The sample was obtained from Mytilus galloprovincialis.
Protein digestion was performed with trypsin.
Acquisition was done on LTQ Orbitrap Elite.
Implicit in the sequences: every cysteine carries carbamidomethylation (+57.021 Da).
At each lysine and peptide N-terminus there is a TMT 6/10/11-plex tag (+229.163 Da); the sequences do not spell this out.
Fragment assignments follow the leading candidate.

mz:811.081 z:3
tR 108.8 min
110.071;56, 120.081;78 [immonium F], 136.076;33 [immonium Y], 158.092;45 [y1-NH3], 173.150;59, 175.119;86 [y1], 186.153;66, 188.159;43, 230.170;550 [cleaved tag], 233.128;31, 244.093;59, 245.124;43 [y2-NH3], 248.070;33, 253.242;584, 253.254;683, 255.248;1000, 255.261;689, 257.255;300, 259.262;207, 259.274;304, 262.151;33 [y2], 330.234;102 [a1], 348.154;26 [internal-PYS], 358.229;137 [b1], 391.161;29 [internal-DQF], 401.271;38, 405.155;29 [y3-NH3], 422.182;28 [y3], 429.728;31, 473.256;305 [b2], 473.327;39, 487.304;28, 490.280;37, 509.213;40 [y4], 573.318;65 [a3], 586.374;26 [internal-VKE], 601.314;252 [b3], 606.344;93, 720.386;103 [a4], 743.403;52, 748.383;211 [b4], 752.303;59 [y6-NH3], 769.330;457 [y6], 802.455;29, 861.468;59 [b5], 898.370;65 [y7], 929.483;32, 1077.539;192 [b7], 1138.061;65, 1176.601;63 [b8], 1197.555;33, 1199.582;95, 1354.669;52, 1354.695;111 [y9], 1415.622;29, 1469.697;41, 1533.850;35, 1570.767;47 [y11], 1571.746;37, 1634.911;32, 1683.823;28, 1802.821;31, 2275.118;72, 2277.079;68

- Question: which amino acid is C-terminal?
  Arginine (R)

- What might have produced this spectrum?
  1) QDQFITDVKEPYSCSR: 0.99

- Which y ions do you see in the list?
  y1, y2, y3, y4, y6, y7, y9 and y11.

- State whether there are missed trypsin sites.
  Yes: after K9 (1 in all).

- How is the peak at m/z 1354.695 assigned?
  Ion: y9. m/z: 1354.695. Corresponds to the last 9 residues (VKEPYSCSR), charge 1+.

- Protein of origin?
  Vitellogenin (MGAL_10B083961, A0A8B6F3S5), residues 2536 to 2551.